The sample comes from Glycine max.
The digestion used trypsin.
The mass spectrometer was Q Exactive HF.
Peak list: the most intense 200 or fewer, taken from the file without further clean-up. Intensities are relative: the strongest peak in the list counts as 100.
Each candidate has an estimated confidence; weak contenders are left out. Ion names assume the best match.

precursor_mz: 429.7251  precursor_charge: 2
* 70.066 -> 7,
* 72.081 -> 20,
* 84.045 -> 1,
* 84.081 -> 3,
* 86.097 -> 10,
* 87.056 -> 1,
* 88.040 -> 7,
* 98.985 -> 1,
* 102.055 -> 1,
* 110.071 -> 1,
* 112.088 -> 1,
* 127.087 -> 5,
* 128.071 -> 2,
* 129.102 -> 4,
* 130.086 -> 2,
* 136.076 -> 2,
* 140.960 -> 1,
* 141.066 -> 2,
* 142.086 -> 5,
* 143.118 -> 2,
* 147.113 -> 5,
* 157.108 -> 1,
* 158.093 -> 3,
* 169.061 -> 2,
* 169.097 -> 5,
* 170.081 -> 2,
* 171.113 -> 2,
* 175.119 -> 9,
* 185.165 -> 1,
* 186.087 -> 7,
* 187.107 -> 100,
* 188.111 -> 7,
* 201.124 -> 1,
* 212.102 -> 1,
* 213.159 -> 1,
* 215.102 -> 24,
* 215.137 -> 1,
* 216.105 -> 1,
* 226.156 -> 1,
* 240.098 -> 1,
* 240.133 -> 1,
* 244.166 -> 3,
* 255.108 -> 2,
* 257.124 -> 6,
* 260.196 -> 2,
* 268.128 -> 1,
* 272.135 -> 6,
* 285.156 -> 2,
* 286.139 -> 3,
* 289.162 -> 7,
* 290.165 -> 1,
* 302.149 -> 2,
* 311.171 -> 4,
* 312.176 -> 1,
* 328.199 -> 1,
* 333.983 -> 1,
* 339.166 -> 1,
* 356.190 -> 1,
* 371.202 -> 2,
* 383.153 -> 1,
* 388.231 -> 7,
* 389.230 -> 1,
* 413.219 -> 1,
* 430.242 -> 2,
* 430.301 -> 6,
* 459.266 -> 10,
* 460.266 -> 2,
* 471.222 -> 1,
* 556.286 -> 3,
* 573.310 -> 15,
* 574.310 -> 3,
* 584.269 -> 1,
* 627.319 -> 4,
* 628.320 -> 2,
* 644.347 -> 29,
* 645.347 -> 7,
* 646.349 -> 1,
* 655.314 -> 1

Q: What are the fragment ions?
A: 175.12: y1 +R; 289.16: y2 +N; 388.23: y3 +V; 459.27: y4 +A; 573.31: y5 +N; 644.35: y6 +A; 215.10: b2 +DV; 286.14: b3 +A; 471.22: b5 +NA; 157.11: y1-H2O; 158.09: y1-NH3; 272.14: y2-NH3; 371.20: y3-NH3; 556.29: y5-NH3; 627.32: y6-NH3; 268.13: b3-H2O; 383.15: b4-NH3; 88.04: a1; 187.11: a2; 143.12: int VA-CO; 171.11: int VA; 186.09: int AN; 257.12: int ANA; 285.16: int VAN; 356.19: int VANA; 72.08: imm(V); 87.06: imm(N); 112.09: imm(R-NH3); 188.11: a2 iso1; 216.11: b2 iso1; 290.17: y2 iso1; 389.23: y3 iso1; 460.27: y4 iso1; 574.31: y5 iso1; 628.32: y6-NH3 iso1; 645.35: y6 iso1; 646.35: y6 iso2

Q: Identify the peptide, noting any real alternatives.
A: DVANAVNR, 0.99

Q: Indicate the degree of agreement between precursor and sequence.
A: Taking 429.7250 as the calculated m/z, the error equals +0.1 ppm.